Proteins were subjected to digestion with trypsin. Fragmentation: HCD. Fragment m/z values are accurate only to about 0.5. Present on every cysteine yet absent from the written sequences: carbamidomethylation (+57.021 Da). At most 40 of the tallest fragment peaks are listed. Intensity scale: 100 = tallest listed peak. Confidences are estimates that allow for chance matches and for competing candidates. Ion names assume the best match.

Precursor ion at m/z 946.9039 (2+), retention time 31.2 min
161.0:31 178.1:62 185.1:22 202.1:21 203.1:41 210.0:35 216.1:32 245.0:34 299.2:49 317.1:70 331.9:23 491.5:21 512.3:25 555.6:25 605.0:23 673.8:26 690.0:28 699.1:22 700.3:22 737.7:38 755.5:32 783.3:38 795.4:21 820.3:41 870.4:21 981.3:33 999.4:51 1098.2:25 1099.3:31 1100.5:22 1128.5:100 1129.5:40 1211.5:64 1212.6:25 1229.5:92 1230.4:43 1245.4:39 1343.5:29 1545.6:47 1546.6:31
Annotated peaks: b10 1128.5 | b11 1229.5 | b3 317.1 | b11-H2O 1211.5 | b9 999.4 | b3-H2O 299.2 | b14 1545.6 | b11 isotope 1230.4 | b10 isotope 1129.5 | b7 783.3 | b14 isotope 1546.6 | a2 161.0 | b12 1343.5 | b11-H2O isotope 1212.6 | b8 870.4 | y2-NH3 202.1
Rank 1: TSQLTDHSEETNSDELS
Probability correct: 99%
Other possibilities: none found
Modified residues: none
Formula: C74H117N21O37
Calculated monoisotopic mass: 1891.7919 Da
Bond coverage: 8 of 16
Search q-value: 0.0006
Measured neutral mass: 1891.793 Da